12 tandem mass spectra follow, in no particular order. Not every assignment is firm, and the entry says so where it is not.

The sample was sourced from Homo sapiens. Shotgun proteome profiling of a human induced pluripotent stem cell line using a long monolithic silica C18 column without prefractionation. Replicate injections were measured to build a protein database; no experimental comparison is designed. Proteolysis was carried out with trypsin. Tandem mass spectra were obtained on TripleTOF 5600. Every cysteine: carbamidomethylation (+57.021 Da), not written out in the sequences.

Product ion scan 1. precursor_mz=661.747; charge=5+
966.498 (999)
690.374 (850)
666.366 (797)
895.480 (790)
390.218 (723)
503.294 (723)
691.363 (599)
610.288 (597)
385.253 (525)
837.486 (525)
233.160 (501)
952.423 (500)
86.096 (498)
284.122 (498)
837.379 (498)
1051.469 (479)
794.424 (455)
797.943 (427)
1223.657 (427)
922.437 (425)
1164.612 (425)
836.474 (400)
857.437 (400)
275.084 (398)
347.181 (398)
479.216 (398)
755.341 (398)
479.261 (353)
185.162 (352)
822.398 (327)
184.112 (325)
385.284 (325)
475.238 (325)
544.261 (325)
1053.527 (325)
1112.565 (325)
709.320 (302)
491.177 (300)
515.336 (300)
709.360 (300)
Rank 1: VLLSICSLLTDCNPADPLVGSIATQYLTNR (tentative)
Peak labels:
966.498 (999) [y8]
690.374 (850) [?]
666.366 (797) [y5]
895.480 (790) [y7]
390.218 (723) [y3]
503.294 (723) [y4]
691.363 (599) [?]
610.288 (597) [?]
385.253 (525) [?]
837.486 (525) [?]
233.160 (501) [?]
952.423 (500) [?]
86.096 (498) [imm(L/I)]
284.122 (498) [?]
837.379 (498) [?]
1051.469 (479) [?]
794.424 (455) [y6]
797.943 (427) [?]
1223.657 (427) [y11]
922.437 (425) [?]
1164.612 (425) [?]
836.474 (400) [?]
857.437 (400) [?]
275.084 (398) [?]
347.181 (398) [?]
479.216 (398) [?]
755.341 (398) [?]
479.261 (353) [?]
185.162 (352) [a2]
822.398 (327) [?]
184.112 (325) [?]
385.284 (325) [?]
475.238 (325) [y8-NH3 2+]
544.261 (325) [?]
1053.527 (325) [?]
1112.565 (325) [?]
709.320 (302) [?]
491.177 (300) [?]
515.336 (300) [?]
709.360 (300) [?]

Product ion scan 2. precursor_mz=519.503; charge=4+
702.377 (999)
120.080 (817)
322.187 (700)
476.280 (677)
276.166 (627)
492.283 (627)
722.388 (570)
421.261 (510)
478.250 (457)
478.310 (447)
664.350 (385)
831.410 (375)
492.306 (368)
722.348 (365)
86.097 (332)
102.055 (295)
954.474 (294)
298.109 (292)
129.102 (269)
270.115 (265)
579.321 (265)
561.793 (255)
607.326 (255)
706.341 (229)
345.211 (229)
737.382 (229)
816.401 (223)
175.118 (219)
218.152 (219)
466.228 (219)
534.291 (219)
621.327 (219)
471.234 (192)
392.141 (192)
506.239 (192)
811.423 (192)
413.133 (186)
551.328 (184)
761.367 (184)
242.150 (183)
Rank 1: LQAFGFCEYKEPESTLR (good)
Mods: only the fixed ones
Molecular formula: C93H139N23O29S
Explained intensity: 34%
Protein's organism: Homo sapiens
Peak labels:
702.377 (999) [y6]
120.080 (817) [imm(F)]
322.187 (700) [?]
476.280 (677) [y4]
276.166 (627) [?]
492.283 (627) [?]
722.388 (570) [?]
421.261 (510) [?]
478.250 (457) [?]
478.310 (447) [?]
664.350 (385) [b6]
831.410 (375) [y7]
492.306 (368) [?]
722.348 (365) [?]
86.097 (332) [imm(L/I)]
102.055 (295) [imm(E)]
954.474 (294) [?]
298.109 (292) [?]
129.102 (269) [?]
270.115 (265) [?]
579.321 (265) [?]
561.793 (255) [y9 2+]
607.326 (255) [?]
706.341 (229) [y11 2+]
345.211 (229) [?]
737.382 (229) [?]
816.401 (223) [?]
175.118 (219) [y1]
218.152 (219) [?]
466.228 (219) [?]
534.291 (219) [?]
621.327 (219) [?]
471.234 (192) [?]
392.141 (192) [?]
506.239 (192) [?]
811.423 (192) [?]
413.133 (186) [?]
551.328 (184) [?]
761.367 (184) [?]
242.150 (183) [b2]

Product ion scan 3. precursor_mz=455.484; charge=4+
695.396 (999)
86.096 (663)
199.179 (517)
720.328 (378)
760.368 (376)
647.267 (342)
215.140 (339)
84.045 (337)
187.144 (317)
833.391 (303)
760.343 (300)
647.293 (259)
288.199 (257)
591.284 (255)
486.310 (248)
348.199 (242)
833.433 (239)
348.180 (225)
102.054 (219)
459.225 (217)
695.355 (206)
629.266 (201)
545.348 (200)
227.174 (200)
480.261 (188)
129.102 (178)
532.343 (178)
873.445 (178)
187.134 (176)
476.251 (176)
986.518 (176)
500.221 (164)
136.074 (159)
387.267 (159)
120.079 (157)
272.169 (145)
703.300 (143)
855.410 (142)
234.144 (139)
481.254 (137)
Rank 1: KMEEEILLLEDQNSK (firm)
Mods: none
Molecular formula: C77H131N19O29S
Explained intensity: 42%
Protein's organism: Homo sapiens
Peak labels:
695.396 (999) [?]
86.096 (663) [imm(L/I)]
199.179 (517) [?]
720.328 (378) [y6]
760.368 (376) [?]
647.267 (342) [b5]
215.140 (339) [?]
84.045 (337) [imm(E-H2O)]
187.144 (317) [?]
833.391 (303) [y7]
760.343 (300) [b6]
647.293 (259) [?]
288.199 (257) [?]
591.284 (255) [y5]
486.310 (248) [?]
348.199 (242) [?]
833.433 (239) [?]
348.180 (225) [?]
102.054 (219) [imm(E)]
459.225 (217) [y4-NH3]
695.355 (206) [?]
629.266 (201) [b5-H2O]
545.348 (200) [?]
227.174 (200) [?]
480.261 (188) [?]
129.102 (178) [y1-H2O]
532.343 (178) [?]
873.445 (178) [b7]
187.134 (176) [?]
476.251 (176) [y4]
986.518 (176) [b8]
500.221 (164) [b4-H2O]
136.074 (159) [?]
387.267 (159) [?]
120.079 (157) [?]
272.169 (145) [?]
703.300 (143) [y6-NH3]
855.410 (142) [?]
234.144 (139) [y2]
481.254 (137) [?]

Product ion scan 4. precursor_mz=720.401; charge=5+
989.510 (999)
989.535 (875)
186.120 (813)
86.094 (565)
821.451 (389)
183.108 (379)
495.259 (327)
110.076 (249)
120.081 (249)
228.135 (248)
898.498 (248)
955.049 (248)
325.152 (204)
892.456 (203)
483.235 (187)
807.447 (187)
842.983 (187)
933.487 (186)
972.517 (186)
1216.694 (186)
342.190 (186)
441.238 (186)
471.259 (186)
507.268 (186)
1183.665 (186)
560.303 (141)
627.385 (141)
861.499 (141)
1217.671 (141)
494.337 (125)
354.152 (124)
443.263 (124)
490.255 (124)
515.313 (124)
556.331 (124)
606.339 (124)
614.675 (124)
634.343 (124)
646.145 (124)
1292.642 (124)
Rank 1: NVQVFLISGGFRSIVEHVASKLNIPATNVFANR (tentative)
Peak labels:
989.510 (999) [y9]
989.535 (875) [?]
186.120 (813) [a2]
86.094 (565) [imm(L/I)]
821.451 (389) [?]
183.108 (379) [?]
495.259 (327) [y9 2+]
110.076 (249) [?]
120.081 (249) [imm(F)]
228.135 (248) [internal VQ]
898.498 (248) [?]
955.049 (248) [?]
325.152 (204) [b3-NH3]
892.456 (203) [y8]
483.235 (187) [?]
807.447 (187) [?]
842.983 (187) [?]
933.487 (186) [b17-H2O 2+]
972.517 (186) [?]
1216.694 (186) [?]
342.190 (186) [?]
441.238 (186) [b4]
471.259 (186) [?]
507.268 (186) [y4]
1183.665 (186) [?]
560.303 (141) [?]
627.385 (141) [?]
861.499 (141) [?]
1217.671 (141) [?]
494.337 (125) [?]
354.152 (124) [?]
443.263 (124) [internal SKLN]
490.255 (124) [?]
515.313 (124) [?]
556.331 (124) [?]
606.339 (124) [y5]
614.675 (124) [?]
634.343 (124) [?]
646.145 (124) [?]
1292.642 (124) [?]

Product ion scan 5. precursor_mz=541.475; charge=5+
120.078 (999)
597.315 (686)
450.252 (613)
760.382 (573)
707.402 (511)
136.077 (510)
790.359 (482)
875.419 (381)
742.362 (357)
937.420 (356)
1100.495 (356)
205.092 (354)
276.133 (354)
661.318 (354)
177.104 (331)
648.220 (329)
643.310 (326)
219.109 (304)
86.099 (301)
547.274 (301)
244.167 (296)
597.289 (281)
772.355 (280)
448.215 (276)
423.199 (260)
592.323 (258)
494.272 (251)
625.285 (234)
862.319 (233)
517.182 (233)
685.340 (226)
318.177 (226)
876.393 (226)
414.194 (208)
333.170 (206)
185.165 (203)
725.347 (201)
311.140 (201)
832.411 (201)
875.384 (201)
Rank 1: QTVADQVLVGSYCVFSNQGGLVHPK (tentative)
Peak labels:
120.078 (999) [imm(F)]
597.315 (686) [?]
450.252 (613) [?]
760.382 (573) [?]
707.402 (511) [?]
136.077 (510) [imm(Y)]
790.359 (482) [?]
875.419 (381) [y16 2+]
742.362 (357) [b7]
937.420 (356) [?]
1100.495 (356) [?]
205.092 (354) [?]
276.133 (354) [?]
661.318 (354) [?]
177.104 (331) [?]
648.220 (329) [?]
643.310 (326) [b6]
219.109 (304) [?]
86.099 (301) [imm(L/I)]
547.274 (301) [?]
244.167 (296) [y2]
597.289 (281) [?]
772.355 (280) [?]
448.215 (276) [?]
423.199 (260) [?]
592.323 (258) [y11 2+]
494.272 (251) [?]
625.285 (234) [b6-H2O]
862.319 (233) [?]
517.182 (233) [?]
685.340 (226) [?]
318.177 (226) [?]
876.393 (226) [?]
414.194 (208) [?]
333.170 (206) [?]
185.165 (203) [?]
725.347 (201) [b7-NH3]
311.140 (201) [?]
832.411 (201) [?]
875.384 (201) [?]

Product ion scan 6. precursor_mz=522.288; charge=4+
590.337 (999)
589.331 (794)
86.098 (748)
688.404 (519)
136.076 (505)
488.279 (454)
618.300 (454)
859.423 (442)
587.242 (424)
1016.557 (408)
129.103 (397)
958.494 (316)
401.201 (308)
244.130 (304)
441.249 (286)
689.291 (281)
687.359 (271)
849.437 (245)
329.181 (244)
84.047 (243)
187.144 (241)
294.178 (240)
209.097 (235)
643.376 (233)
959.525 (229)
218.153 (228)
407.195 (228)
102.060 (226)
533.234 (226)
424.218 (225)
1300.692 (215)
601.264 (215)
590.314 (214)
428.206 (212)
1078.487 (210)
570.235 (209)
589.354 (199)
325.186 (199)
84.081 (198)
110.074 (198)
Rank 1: DKYPNLQVIGGNVVTAAQAK (good)
Mods: none
Molecular formula: C92H152N26O29
Explained intensity: 48%
Protein's organism: Homo sapiens
Peak labels:
590.337 (999) [?]
589.331 (794) [y6]
86.098 (748) [imm(L/I)]
688.404 (519) [y7]
136.076 (505) [imm(Y)]
488.279 (454) [y5]
618.300 (454) [b5]
859.423 (442) [b7]
587.242 (424) [?]
1016.557 (408) [?]
129.103 (397) [y1-H2O]
958.494 (316) [b8]
401.201 (308) [?]
244.130 (304) [b2]
441.249 (286) [?]
689.291 (281) [?]
687.359 (271) [?]
849.437 (245) [?]
329.181 (244) [y3-NH3]
84.047 (243) [?]
187.144 (241) [?]
294.178 (240) [?]
209.097 (235) [?]
643.376 (233) [?]
959.525 (229) [?]
218.153 (228) [y2]
407.195 (228) [b3]
102.060 (226) [?]
533.234 (226) [?]
424.218 (225) [?]
1300.692 (215) [?]
601.264 (215) [b5-NH3]
590.314 (214) [?]
428.206 (212) [?]
1078.487 (210) [?]
570.235 (209) [?]
589.354 (199) [?]
325.186 (199) [internal PNL]
84.081 (198) [imm(K-NH3)]
110.074 (198) [?]

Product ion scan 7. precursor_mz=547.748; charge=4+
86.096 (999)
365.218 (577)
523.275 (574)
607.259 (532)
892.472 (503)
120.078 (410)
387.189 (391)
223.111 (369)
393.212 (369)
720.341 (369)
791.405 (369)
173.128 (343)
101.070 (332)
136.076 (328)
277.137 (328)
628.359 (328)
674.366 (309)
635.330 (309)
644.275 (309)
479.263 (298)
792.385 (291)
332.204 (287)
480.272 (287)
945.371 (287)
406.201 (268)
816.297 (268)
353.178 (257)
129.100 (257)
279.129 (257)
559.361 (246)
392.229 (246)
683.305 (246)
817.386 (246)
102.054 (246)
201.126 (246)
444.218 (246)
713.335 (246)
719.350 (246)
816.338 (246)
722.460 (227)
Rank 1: QPAIMPGQSYGLEDGSCSYK (tentative)
Peak labels:
86.096 (999) [imm(L/I)]
365.218 (577) [?]
523.275 (574) [b5-H2O]
607.259 (532) [?]
892.472 (503) [?]
120.078 (410) [?]
387.189 (391) [?]
223.111 (369) [?]
393.212 (369) [b4-NH3]
720.341 (369) [?]
791.405 (369) [?]
173.128 (343) [?]
101.070 (332) [a1]
136.076 (328) [imm(Y)]
277.137 (328) [?]
628.359 (328) [?]
674.366 (309) [?]
635.330 (309) [?]
644.275 (309) [y5]
479.263 (298) [?]
792.385 (291) [?]
332.204 (287) [?]
480.272 (287) [?]
945.371 (287) [y8]
406.201 (268) [?]
816.297 (268) [?]
353.178 (257) [?]
129.100 (257) [?]
279.129 (257) [?]
559.361 (246) [?]
392.229 (246) [b4-H2O]
683.305 (246) [?]
817.386 (246) [?]
102.054 (246) [imm(E)]
201.126 (246) [?]
444.218 (246) [?]
713.335 (246) [?]
719.350 (246) [?]
816.338 (246) [?]
722.460 (227) [?]

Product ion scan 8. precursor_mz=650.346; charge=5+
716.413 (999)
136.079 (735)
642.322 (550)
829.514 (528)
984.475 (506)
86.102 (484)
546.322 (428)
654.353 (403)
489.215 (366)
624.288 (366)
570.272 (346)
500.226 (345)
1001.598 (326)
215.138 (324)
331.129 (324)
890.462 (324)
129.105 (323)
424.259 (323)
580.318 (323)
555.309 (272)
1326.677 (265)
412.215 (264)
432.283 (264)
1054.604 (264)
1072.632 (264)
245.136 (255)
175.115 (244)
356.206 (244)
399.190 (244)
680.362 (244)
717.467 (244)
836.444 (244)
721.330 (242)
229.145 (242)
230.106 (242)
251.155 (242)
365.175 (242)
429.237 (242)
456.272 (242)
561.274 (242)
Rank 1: SGDAPLTVNELGTAYVSATTGAVATALGLNALTK (good)
Mods: none
Molecular formula: C141H235N37O50
Explained intensity: 28%
Protein's organism: Homo sapiens
Peak labels:
716.413 (999) [?]
136.079 (735) [?]
642.322 (550) [b7]
829.514 (528) [y8]
984.475 (506) [b10]
86.102 (484) [?]
546.322 (428) [y5]
654.353 (403) [?]
489.215 (366) [?]
624.288 (366) [b7-H2O]
570.272 (346) [?]
500.226 (345) [?]
1001.598 (326) [y10]
215.138 (324) [?]
331.129 (324) [b4]
890.462 (324) [?]
129.105 (323) [?]
424.259 (323) [?]
580.318 (323) [?]
555.309 (272) [?]
1326.677 (265) [b14]
412.215 (264) [?]
432.283 (264) [y4]
1054.604 (264) [?]
1072.632 (264) [y11]
245.136 (255) [?]
175.115 (244) [?]
356.206 (244) [?]
399.190 (244) [?]
680.362 (244) [?]
717.467 (244) [?]
836.444 (244) [?]
721.330 (242) [?]
229.145 (242) [?]
230.106 (242) [?]
251.155 (242) [?]
365.175 (242) [?]
429.237 (242) [?]
456.272 (242) [?]
561.274 (242) [?]

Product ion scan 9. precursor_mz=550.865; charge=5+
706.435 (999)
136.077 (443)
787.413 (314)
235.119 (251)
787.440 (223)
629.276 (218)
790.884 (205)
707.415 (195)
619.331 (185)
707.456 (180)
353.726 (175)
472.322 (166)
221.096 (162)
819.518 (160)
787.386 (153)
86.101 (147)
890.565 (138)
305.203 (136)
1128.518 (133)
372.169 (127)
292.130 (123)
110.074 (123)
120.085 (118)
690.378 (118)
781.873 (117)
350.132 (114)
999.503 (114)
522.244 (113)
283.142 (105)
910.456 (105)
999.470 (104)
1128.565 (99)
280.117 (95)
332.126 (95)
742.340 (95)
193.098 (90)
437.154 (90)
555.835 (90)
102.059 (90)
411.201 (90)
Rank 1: AYHEQLSVAEITNACFEPANQMVK (good)
Mods: only the fixed ones
Molecular formula: C119H184N32O39S2
Explained intensity: 33%
Peak labels:
706.435 (999) [?]
136.077 (443) [imm(Y)]
787.413 (314) [y7]
235.119 (251) [?]
787.440 (223) [?]
629.276 (218) [b5]
790.884 (205) [?]
707.415 (195) [?]
619.331 (185) [y5]
707.456 (180) [?]
353.726 (175) [?]
472.322 (166) [?]
221.096 (162) [?]
819.518 (160) [?]
787.386 (153) [?]
86.101 (147) [?]
890.565 (138) [?]
305.203 (136) [?]
1128.518 (133) [b10]
372.169 (127) [b3]
292.130 (123) [?]
110.074 (123) [imm(H)]
120.085 (118) [?]
690.378 (118) [y6]
781.873 (117) [?]
350.132 (114) [?]
999.503 (114) [b9]
522.244 (113) [?]
283.142 (105) [internal PAN]
910.456 (105) [b8-H2O]
999.470 (104) [?]
1128.565 (99) [?]
280.117 (95) [?]
332.126 (95) [?]
742.340 (95) [b6]
193.098 (90) [?]
437.154 (90) [internal CFE]
555.835 (90) [?]
102.059 (90) [?]
411.201 (90) [internal PANQ]

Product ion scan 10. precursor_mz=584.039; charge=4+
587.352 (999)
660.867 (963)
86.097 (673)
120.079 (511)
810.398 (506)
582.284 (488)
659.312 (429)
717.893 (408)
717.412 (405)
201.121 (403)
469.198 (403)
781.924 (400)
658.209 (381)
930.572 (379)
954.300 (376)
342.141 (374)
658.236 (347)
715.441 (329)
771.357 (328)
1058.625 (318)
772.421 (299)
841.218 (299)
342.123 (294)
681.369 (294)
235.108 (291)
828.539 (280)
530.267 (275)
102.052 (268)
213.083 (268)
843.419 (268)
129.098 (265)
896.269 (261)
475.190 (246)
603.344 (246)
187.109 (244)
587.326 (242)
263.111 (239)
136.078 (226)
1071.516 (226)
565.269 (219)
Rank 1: DSNPDEIEIDFETLKPTTLR (good)
Mods: none
Molecular formula: C101H161N25O38
Explained intensity: 39%
Protein's organism: Homo sapiens
Peak labels:
587.352 (999) [y5]
660.867 (963) [y11 2+]
86.097 (673) [imm(L/I)]
120.079 (511) [imm(F)]
810.398 (506) [?]
582.284 (488) [?]
659.312 (429) [?]
717.893 (408) [?]
717.412 (405) [y12 2+]
201.121 (403) [?]
469.198 (403) [?]
781.924 (400) [y13 2+]
658.209 (381) [?]
930.572 (379) [?]
954.300 (376) [?]
342.141 (374) [?]
658.236 (347) [b6]
715.441 (329) [y6]
771.357 (328) [?]
1058.625 (318) [y9]
772.421 (299) [?]
841.218 (299) [?]
342.123 (294) [?]
681.369 (294) [?]
235.108 (291) [?]
828.539 (280) [y7]
530.267 (275) [?]
102.052 (268) [?]
213.083 (268) [?]
843.419 (268) [?]
129.098 (265) [?]
896.269 (261) [?]
475.190 (246) [?]
603.344 (246) [y10 2+]
187.109 (244) [?]
587.326 (242) [?]
263.111 (239) [?]
136.078 (226) [?]
1071.516 (226) [b19-NH3 2+]
565.269 (219) [?]

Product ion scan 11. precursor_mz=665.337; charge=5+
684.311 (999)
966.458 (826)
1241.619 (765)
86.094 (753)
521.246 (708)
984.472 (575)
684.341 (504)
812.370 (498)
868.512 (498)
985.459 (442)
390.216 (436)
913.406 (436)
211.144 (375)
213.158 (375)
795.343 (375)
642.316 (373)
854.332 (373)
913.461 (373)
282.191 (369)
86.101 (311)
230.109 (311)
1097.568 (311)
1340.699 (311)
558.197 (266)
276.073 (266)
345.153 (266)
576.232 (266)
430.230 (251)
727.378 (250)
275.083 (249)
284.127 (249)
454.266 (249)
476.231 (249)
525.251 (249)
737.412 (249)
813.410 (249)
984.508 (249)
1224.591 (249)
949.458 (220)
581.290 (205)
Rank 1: VLLSICSLLTDCNPADPLVGSIATQYMTNR (good)
Mods: only the fixed ones
Molecular formula: C142H236N38O47S3
Explained intensity: 55%
Peak labels:
684.311 (999) [y5]
966.458 (826) [y8-H2O]
1241.619 (765) [y11]
86.094 (753) [imm(L/I)]
521.246 (708) [y4]
984.472 (575) [y8]
684.341 (504) [?]
812.370 (498) [y6]
868.512 (498) [b8-H2O]
985.459 (442) [?]
390.216 (436) [y3]
913.406 (436) [y7]
211.144 (375) [internal PL]
213.158 (375) [b2]
795.343 (375) [y6-NH3]
642.316 (373) [?]
854.332 (373) [?]
913.461 (373) [?]
282.191 (369) [?]
86.101 (311) [?]
230.109 (311) [?]
1097.568 (311) [?]
1340.699 (311) [?]
558.197 (266) [?]
276.073 (266) [?]
345.153 (266) [?]
576.232 (266) [?]
430.230 (251) [?]
727.378 (250) [y13 2+]
275.083 (249) [internal CN]
284.127 (249) [?]
454.266 (249) [internal PLVGS]
476.231 (249) [?]
525.251 (249) [?]
737.412 (249) [?]
813.410 (249) [?]
984.508 (249) [?]
1224.591 (249) [y11-NH3]
949.458 (220) [?]
581.290 (205) [?]

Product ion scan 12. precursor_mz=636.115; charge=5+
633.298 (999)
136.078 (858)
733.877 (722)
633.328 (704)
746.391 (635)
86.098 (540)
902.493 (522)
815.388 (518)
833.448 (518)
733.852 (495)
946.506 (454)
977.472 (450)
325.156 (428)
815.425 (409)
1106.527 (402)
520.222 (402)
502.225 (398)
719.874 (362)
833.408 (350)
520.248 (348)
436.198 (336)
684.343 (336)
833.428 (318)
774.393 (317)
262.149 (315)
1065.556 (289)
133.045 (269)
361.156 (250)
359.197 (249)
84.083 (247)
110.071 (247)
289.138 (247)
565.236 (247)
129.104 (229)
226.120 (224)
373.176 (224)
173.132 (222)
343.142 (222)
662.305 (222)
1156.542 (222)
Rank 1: CKFEPPLFHPNVYPSGTVCLSILEEDK (firm)
Mods: only the fixed ones
Molecular formula: C144H218N34O43S2
Explained intensity: 63%
Protein's organism: Homo sapiens
Peak labels:
633.298 (999) [y5]
136.078 (858) [imm(Y)]
733.877 (722) [b12 2+]
633.328 (704) [?]
746.391 (635) [y6]
86.098 (540) [imm(L/I)]
902.493 (522) [?]
815.388 (518) [b13 2+]
833.448 (518) [?]
733.852 (495) [?]
946.506 (454) [y8]
977.472 (450) [b17-H2O 2+]
325.156 (428) [?]
815.425 (409) [y7-H2O]
1106.527 (402) [y9]
520.222 (402) [y4]
502.225 (398) [?]
719.874 (362) [?]
833.408 (350) [?]
520.248 (348) [?]
436.198 (336) [b3]
684.343 (336) [b11 2+]
833.428 (318) [y7]
774.393 (317) [y14 2+]
262.149 (315) [?]
1065.556 (289) [?]
133.045 (269) [a1]
361.156 (250) [internal TVC]
359.197 (249) [?]
84.083 (247) [?]
110.071 (247) [imm(H)]
289.138 (247) [b2]
565.236 (247) [b4]
129.104 (229) [?]
226.120 (224) [?]
373.176 (224) [y3-H2O]
173.132 (222) [?]
343.142 (222) [internal TVC-H2O]
662.305 (222) [b5]
1156.542 (222) [b9]